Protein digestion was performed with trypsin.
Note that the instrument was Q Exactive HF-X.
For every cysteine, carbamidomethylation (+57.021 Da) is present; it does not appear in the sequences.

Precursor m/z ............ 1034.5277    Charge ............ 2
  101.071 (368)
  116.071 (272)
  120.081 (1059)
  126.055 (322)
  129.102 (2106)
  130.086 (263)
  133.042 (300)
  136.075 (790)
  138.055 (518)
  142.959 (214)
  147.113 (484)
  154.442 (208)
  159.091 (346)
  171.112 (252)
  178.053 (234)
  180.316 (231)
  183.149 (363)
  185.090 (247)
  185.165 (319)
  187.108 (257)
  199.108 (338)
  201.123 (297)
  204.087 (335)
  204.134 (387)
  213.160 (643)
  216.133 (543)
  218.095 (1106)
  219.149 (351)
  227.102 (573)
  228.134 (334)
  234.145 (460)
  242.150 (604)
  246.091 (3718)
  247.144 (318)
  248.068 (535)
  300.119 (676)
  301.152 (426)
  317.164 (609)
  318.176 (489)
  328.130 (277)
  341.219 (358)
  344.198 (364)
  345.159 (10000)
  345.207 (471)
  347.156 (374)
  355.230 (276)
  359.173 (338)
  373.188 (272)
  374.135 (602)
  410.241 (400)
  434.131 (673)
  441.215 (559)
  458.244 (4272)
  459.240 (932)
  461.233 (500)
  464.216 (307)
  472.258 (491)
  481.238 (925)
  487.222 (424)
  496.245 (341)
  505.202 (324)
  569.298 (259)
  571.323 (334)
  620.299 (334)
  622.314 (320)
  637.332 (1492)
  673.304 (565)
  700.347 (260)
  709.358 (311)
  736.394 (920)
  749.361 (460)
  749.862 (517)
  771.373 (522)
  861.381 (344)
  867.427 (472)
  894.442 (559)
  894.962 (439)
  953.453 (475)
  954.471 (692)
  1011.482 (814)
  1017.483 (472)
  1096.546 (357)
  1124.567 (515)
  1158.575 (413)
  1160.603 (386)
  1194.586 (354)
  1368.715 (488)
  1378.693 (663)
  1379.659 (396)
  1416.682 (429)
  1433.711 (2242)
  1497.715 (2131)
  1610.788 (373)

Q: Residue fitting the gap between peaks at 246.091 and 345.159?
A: It works out to 99.068, which fits valine (V) (residue mass 99.068).

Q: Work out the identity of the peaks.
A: 129.102 = y1-H2O, 130.086 = y1-NH3, 136.075 = Y immonium, 147.113 = y1, 171.112 = internal IG, 185.165 = internal VI-CO, 187.108 = y2-NH3, 199.108 = internal PE-CO, 204.134 = y2, 213.160 = internal VI, 218.095 = a2, 227.102 = internal PE, 246.091 = b2, 301.152 = y3-NH3, 317.164 = a3, 318.176 = y3, 328.130 = b3-NH3, 344.198 = internal MVI, 345.159 = b3, 374.135 = internal PEM[Oxidation], 441.215 = b4-NH3, 458.244 = b4, 464.216 = y4-NH3, 481.238 = y4, 487.222 = internal IPEM[Oxidation], 571.323 = b5, 620.299 = y6-NH3, 637.332 = y6, 736.394 = y7, 749.361 = y14 2+, 749.862 = y14 2+ 13C, 867.427 = y8, 954.471 = y9, 1011.482 = y10, 1096.546 = b10-H2O, 1124.567 = y11, 1433.711 = y14-CH4SO, 1497.715 = y14, 1610.788 = y15

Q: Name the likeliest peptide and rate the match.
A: {"NMVIIPEM[Oxidation]IGSMVGVYNGK": 0.90}

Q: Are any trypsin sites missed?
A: There are none.

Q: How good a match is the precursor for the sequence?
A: The error is +9.9 ppm relative to the theoretical m/z of 1034.5174.

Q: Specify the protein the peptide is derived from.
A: 40S ribosomal protein S15 (DPMN_107047, A0A9D4QKN1, Dreissena polymorpha), residues 82 to 100.